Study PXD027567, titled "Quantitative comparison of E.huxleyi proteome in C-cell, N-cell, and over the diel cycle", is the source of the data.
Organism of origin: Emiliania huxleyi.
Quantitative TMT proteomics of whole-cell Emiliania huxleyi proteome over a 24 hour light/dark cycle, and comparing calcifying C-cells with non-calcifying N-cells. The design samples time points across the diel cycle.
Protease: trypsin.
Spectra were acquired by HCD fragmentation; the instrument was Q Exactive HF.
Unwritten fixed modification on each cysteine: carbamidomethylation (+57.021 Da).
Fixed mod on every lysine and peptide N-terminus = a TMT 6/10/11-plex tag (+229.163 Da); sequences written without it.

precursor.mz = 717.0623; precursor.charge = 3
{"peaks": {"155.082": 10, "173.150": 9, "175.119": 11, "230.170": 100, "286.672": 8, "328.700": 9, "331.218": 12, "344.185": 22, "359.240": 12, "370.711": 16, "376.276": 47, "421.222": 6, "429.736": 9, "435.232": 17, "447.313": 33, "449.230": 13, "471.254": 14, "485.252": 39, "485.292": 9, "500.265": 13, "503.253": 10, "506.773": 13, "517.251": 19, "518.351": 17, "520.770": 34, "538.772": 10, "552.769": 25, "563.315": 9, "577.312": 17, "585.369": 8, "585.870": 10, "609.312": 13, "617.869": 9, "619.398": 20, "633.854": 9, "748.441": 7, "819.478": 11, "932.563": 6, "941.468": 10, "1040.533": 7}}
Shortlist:
1) ARDDAM[Oxidation]QAILAETAAK - 99%
Elemental formula: C85[13C]8H159N23[15N]2O30S
Mass error: +1.7 ppm
Backbone bonds with an ion: 11 of 15
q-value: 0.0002
Observed mass: 2148.165 Da
What each peak is:
376.276	y1
447.313	y2
518.351	y3
619.398	y4
748.441	y5
819.478	y6
932.563	y7
286.672	b3^2
344.185	b4^2
517.251	b7^2
552.769	b8^2
609.312	b9^2
1040.533	b8-CH4SO
230.170	intact tag